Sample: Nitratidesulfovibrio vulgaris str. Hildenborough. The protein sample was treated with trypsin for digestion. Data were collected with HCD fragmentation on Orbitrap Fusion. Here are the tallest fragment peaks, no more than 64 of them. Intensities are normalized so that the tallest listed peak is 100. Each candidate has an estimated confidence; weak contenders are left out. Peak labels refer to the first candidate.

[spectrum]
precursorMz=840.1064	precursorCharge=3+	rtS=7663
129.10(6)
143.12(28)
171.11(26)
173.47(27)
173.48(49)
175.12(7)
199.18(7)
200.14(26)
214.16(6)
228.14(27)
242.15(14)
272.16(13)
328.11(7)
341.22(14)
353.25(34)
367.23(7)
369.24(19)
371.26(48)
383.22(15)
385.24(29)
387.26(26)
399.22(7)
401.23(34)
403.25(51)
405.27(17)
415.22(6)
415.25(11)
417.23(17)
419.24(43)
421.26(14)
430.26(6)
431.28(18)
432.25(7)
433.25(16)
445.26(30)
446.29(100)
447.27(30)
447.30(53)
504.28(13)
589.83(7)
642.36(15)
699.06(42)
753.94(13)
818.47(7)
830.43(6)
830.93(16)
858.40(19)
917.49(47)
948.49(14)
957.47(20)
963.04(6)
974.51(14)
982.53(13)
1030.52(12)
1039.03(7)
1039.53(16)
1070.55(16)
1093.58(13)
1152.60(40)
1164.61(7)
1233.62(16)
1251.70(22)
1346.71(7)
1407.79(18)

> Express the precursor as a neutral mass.
Subtract 1.00728 from the m/z and multiply the result by 3: 2517.297 Da.

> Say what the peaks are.
917.49 -> y17++, 143.12 -> a2+, 171.11 -> b2+, 1251.70 -> y11+, 1407.79 -> y13+, 1039.53 -> y19++ isotope, 974.51 -> y18++, 982.53 -> y8+, 753.94 -> y14++, 272.16 -> b3+, 1030.52 -> y19-NH3++, 1039.03 -> y19++, 175.12 -> y1+, 328.11 -> internal-PDD

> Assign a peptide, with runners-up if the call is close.
AVTGLENPDDVGVVGLHNIWSLGR, 98%

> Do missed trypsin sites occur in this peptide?
There are none.